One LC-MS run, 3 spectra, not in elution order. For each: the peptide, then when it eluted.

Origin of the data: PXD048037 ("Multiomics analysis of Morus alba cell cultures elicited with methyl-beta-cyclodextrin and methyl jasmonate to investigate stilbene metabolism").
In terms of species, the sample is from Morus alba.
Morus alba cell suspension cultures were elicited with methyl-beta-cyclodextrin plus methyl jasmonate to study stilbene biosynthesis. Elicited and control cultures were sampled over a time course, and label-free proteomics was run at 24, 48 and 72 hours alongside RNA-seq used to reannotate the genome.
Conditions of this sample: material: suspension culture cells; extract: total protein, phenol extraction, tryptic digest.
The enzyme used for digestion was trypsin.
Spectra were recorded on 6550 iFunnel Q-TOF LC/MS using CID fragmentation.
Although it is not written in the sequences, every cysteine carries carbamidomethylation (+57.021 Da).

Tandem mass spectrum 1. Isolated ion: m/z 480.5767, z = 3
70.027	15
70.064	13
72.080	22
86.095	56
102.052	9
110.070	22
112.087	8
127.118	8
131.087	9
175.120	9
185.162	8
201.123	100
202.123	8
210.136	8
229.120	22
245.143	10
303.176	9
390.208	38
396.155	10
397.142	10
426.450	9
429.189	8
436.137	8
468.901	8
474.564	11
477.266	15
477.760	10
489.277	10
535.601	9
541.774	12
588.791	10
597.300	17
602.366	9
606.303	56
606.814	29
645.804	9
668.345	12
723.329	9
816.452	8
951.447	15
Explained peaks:
175.12  y1 +R
303.18  y2 +Q
390.21  y3 +S
489.28  y4 +V
245.14  y4^2
602.37  y5 +I
816.45  y7 +VD
477.27  y8^2 +H
541.77  y9^2 +E
606.30  y10^2 +E
229.12  b2 +DL
723.33  b6
951.45  b8 +DI
597.30  y10-H2O^2
201.12  a2
474.56  p-H2O^3
72.08  imm V
86.10  imm L/I
110.07  imm H
112.09  imm R-NH3
Interpretation: DLEEHVDIVSQR, 0.99
RT (min): 44.2

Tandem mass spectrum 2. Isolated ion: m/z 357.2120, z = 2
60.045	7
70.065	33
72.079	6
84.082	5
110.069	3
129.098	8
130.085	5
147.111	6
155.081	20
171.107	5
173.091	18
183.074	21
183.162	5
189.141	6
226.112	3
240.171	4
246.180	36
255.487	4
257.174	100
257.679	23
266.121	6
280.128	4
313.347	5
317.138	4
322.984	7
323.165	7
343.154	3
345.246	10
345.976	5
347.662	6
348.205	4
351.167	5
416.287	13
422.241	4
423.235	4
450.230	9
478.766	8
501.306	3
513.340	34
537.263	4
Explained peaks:
147.11  y1 +K
246.18  y2 +V
345.25  y3 +V
416.29  y4 +A
513.34  y5 +P
257.17  y5^2
130.09  y1-NH3
183.07  b2-H2O
280.13  b3-H2O
351.17  b4-H2O
450.23  b5-H2O
173.09  a2
348.21  p-H2O^2
70.07  imm P
72.08  imm V
84.08  imm K-NH3
Interpretation: EAPAVVK, 0.99
RT (min): 13.8

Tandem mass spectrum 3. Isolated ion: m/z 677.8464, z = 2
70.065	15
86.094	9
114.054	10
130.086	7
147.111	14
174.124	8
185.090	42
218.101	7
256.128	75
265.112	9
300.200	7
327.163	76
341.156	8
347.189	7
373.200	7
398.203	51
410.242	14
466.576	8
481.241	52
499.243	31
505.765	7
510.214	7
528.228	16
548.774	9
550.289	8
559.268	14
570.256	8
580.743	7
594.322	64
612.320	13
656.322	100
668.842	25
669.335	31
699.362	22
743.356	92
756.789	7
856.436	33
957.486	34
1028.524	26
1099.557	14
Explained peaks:
147.11  y1 +K
347.19  y3 +AE
559.27  y5 +PD
656.32  y6 +P
743.36  y7 +S
856.44  y8 +L
957.49  y9 +T
1028.52  y10 +A
1099.56  y11 +A
550.29  y11^2
114.05  b1 +(ac)-A
185.09  b2 +A
256.13  b3 +A
327.16  b4 +A
398.20  b5 +A
499.24  b6 +T
699.36  b8 +LS
130.09  y1-NH3
505.77  y10-H2O^2
612.32  y13-H2O^2
481.24  b6-H2O
594.32  b7-H2O
668.84  p-H2O^2
669.34  p-NH3^2
510.21  int(PPDAE)
70.07  imm P
86.09  imm L/I
Interpretation: (ac)-AAAAATLSPPDAEK, 0.99
RT (min): 49.7